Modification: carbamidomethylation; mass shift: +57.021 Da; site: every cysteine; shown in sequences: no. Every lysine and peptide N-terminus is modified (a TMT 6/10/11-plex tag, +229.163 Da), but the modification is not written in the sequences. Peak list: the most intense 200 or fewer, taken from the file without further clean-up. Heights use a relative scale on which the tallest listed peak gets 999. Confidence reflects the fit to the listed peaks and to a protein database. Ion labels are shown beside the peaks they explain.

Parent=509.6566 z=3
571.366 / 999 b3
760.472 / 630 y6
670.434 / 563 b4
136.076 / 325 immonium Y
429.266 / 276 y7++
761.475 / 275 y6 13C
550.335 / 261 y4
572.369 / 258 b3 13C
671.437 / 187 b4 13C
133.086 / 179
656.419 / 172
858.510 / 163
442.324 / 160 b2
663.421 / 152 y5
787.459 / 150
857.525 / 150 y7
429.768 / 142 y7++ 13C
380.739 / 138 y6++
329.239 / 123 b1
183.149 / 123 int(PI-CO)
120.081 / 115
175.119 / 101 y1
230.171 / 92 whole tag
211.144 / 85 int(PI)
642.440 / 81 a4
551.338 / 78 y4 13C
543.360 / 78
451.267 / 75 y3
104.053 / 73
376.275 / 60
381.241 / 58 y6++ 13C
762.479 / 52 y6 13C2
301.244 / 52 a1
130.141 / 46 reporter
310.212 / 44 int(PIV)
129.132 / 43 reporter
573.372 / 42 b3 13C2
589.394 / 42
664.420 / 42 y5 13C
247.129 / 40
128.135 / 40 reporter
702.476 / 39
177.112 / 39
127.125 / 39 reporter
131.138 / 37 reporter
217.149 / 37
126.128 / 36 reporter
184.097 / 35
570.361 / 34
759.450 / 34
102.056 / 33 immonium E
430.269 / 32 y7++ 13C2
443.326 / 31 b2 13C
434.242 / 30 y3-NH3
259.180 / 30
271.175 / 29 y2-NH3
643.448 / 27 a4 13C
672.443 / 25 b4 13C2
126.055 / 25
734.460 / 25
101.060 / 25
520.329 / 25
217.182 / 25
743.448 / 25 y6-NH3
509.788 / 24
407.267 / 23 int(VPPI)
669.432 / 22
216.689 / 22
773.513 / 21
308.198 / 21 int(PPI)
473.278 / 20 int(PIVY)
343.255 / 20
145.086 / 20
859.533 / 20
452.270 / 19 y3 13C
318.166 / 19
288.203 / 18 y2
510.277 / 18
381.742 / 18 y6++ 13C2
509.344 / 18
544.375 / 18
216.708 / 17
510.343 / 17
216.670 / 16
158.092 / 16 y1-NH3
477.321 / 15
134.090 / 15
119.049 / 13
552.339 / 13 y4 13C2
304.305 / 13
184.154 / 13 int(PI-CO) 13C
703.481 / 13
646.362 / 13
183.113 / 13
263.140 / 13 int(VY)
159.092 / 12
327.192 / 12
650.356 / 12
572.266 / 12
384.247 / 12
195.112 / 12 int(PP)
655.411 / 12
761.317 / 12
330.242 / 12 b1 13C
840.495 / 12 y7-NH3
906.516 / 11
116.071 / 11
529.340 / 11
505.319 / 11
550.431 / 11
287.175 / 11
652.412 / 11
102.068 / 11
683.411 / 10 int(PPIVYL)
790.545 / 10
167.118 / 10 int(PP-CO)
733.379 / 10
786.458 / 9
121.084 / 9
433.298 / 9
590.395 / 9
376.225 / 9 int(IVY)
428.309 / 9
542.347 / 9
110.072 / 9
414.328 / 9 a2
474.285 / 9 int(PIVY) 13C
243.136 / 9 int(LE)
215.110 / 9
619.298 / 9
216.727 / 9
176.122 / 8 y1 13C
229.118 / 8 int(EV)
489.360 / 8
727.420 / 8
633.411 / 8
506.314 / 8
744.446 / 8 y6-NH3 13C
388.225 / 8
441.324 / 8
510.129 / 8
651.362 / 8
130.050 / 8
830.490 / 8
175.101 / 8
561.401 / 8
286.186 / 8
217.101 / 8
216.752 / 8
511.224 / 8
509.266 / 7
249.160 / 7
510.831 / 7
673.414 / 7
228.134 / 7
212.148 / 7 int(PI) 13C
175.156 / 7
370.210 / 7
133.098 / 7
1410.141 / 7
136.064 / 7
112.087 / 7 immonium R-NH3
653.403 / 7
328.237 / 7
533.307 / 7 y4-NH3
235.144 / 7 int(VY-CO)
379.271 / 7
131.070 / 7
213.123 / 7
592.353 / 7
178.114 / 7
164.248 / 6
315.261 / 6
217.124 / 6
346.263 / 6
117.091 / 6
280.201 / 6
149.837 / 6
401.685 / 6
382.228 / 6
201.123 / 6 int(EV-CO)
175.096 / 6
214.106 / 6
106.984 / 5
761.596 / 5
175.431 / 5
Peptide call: VLEVPPIVYLR (prob. 99%)
PTMs: only the fixed ones
Formula: C71[13C]4H124N15[15N]O17
Share of listed intensity explained: 72%
Cleavages seen: 10 of 10
Organism: Rattus norvegicus
Measured neutral mass: 1525.948 Da
Stretches of unproven order: none

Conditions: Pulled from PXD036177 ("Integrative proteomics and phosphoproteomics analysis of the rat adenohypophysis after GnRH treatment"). The sample was prepared from Rattus norvegicus. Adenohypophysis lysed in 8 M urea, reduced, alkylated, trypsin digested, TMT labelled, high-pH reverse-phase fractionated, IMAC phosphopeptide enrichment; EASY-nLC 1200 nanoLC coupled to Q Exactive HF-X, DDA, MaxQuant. Sample conditions: material: adenohypophysis; multiplexed conditions: negative control and GnRH (gonadorelin) treated. Proteolytic enzyme: trypsin. The peptide ions were fragmented by HCD.